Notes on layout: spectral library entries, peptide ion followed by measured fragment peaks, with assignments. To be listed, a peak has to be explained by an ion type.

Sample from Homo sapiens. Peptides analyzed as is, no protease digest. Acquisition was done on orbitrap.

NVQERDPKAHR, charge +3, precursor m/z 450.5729
<pre>
110.072 (64) imm H
112.087 (50) imm R-17
175.120 (317) y1
186.124 (142) a2
214.119 (19) b2
256.157 (48) y4^2+
312.179 (39) y2
383.216 (378) y3
420.205 (61) b7^2+
511.313 (238) y4
559.795 (50) y9-18^2+
608.364 (999) y5
627.321 (29) b5
725.319 (90) b6-17
742.348 (928) b6
1008.534 (32) y8
1136.591 (336) y9
</pre>
Confidence: high